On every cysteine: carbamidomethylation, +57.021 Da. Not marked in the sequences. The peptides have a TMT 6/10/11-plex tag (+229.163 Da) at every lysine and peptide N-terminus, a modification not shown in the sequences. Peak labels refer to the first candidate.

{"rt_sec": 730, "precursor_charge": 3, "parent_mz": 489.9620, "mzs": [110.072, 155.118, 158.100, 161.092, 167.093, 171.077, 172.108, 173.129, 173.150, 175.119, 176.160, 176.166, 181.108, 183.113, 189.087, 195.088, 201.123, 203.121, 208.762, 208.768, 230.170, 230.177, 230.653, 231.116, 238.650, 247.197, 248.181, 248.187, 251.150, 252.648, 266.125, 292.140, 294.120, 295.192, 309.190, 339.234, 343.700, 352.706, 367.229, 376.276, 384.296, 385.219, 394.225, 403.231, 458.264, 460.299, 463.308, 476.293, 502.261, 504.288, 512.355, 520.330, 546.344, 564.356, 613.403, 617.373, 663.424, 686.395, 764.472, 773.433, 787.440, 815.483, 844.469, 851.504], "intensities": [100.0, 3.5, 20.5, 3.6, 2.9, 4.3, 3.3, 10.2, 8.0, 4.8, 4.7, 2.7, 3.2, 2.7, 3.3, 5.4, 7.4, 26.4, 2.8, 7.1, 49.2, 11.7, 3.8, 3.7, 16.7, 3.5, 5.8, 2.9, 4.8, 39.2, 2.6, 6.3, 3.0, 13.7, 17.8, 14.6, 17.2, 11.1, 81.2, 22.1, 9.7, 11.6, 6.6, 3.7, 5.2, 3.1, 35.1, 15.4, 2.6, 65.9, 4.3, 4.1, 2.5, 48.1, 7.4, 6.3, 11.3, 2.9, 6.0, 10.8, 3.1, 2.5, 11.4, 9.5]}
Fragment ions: 376.276 = y1; 463.308 = y2; 564.356 = y3; 663.424 = y4; 764.472 = y5; 851.504 = y6; 367.229 = b1; 504.288 = b2; 252.648 = b2(2+); 617.373 = b3; 309.190 = b3(2+); 352.706 = b4(2+); 403.231 = b5(2+); 546.344 = y3-18; 686.395 = b4-18; 343.700 = b4-18(2+); 787.440 = b5-18; 394.225 = b5-18(2+); 339.234 = a1; 476.293 = a2; 161.092 = ST-28 internal; 171.077 = ST-18 internal; 173.129 = LS-28 internal; 183.113 = LS-18 internal; 189.087 = ST internal; 201.123 = LS internal; 251.150 = HL internal; 110.072 = H immonium; 230.170 = cleaved tag
Call: HHLSTVTSK [99%]
Elemental formula: C59[13C]8H112N16[15N]2O18
Share of listed intensity explained: 71%
Bond coverage: 8 of 8
Source protein: Protein zwilch homolog (ZWILCH, Q9H900)
Location: 193-201
Organism: Homo sapiens
Order not shown by the fragments: none

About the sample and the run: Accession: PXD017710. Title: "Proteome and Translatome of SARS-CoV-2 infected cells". Taxonomy: Homo sapiens. Sample details: run type: fraction series; material: cells; fraction: 8. enzyme=trypsin. Setup: Q Exactive HF, HCD.